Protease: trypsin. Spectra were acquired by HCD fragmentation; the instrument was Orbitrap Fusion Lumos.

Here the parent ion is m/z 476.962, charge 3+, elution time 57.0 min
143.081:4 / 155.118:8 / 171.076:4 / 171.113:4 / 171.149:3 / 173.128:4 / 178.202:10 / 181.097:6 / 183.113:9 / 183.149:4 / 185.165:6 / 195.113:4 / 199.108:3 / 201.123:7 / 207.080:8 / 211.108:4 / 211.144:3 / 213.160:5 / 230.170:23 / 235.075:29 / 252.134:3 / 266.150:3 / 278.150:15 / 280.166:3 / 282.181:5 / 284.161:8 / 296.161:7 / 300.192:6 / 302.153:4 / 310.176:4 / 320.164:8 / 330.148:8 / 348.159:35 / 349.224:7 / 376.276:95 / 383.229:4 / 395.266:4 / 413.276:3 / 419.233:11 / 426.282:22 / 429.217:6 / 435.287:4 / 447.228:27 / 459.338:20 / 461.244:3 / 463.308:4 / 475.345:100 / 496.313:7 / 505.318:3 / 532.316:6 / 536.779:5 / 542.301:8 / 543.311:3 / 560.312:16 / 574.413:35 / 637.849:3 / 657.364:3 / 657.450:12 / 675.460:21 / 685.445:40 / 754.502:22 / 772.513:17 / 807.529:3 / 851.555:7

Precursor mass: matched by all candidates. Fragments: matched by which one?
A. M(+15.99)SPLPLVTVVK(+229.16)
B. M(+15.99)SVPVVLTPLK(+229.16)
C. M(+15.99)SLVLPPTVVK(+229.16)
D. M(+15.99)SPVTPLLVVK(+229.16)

Best fit: C
b and y ions with a match: 5 for A, 2 for B, 11 for C and 4 for D.

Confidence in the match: confident, 99%
Peak labels: 171.076 (b2-CH4SO), 171.113 (PT-CO internal), 173.128 (SL-CO internal), 181.097 (PT-H2O internal), 183.113 (SL-H2O internal), 183.149 (LP-CO internal), 185.165 (LV-CO internal), 195.113 (PP internal), 199.108 (PT internal), 201.123 (SL internal), 207.080 (a2), 211.144 (LP internal), 213.160 (LV internal), 230.170 (whole tag), 235.075 (b2), 278.150 (PPT-H2O internal), 282.181 (SLV-H2O internal), 284.161 (b3-CH4SO), 296.161 (PPT internal), 300.192 (SLV internal), 320.164 (a3), 330.148 (b3-H2O), 348.159 (b3), 376.276 (y1), 383.229 (b4-CH4SO), 413.276 (SLVL internal), 419.233 (a4), 426.282 (y6-H2O 2+), 429.217 (b4-H2O), 435.287 (y6 2+), 447.228 (b4), 475.345 (y2), 496.313 (b5-CH4SO), 532.316 (a5), 542.301 (b5-H2O), 560.312 (b5), 574.413 (y3), 657.364 (b6), 657.450 (y4-H2O), 675.460 (y4), 754.502 (y5-H2O), 772.513 (y5), 851.555 (y6-H2O)